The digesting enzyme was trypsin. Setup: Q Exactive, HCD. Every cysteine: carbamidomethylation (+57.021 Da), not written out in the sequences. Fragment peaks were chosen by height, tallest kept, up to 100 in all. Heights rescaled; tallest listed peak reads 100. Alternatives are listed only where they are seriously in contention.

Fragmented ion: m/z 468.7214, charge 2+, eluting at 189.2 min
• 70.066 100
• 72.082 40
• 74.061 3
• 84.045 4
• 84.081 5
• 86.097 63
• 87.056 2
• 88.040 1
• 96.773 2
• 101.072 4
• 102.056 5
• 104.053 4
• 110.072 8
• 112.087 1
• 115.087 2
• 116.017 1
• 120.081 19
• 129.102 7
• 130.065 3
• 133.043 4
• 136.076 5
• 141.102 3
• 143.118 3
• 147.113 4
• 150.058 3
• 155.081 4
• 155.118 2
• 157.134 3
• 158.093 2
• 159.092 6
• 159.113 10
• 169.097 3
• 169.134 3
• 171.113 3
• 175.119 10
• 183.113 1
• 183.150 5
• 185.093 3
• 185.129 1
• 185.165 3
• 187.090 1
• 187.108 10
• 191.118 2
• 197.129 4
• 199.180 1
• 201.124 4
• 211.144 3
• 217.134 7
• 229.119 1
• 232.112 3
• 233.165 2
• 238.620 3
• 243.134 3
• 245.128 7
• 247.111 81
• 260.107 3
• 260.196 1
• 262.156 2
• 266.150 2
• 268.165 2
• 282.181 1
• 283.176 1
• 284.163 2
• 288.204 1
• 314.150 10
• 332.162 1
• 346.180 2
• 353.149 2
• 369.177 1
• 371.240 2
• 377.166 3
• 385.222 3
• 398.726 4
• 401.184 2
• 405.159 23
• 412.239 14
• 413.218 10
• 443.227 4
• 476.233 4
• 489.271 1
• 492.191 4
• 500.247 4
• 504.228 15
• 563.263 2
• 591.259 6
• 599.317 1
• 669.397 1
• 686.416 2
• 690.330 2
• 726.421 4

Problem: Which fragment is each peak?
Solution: 150.06 is y1 +M, 247.11 is y2 +P, 346.18 is y3 +V, 187.11 is b2 +VS, 284.16 is b3 +P, 591.26 is b5 +FC, 690.33 is b6 +V, 169.10 is b2-H2O, 266.15 is b3-H2O, 413.22 is b4-H2O, 159.11 is a2, 563.26 is a5, 169.13 is int VP-CO, 185.09 is int SP, 197.13 is int VP, 217.13 is int PF-CO, 232.11 is int CV-CO, 245.13 is int PF, 260.11 is int CV, 314.15 is int SPF-H2O, 332.16 is int SPF, 405.16 is int PFC, 492.19 is int SPFC, 504.23 is int PFCV, 70.07 is imm(P), 72.08 is imm(V), 104.05 is imm(M), 120.08 is imm(F), 133.04 is imm(C(cam))

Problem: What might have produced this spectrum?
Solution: VSPFCVPM (95%)

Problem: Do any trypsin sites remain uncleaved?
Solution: It has none.

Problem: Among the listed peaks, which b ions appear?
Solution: b2, b3, b5 and b6.

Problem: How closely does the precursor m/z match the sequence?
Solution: The calculated m/z equals 468.7195; accordingly, the error equals +4.0 ppm.

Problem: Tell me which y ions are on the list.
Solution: y1, y2 and y3.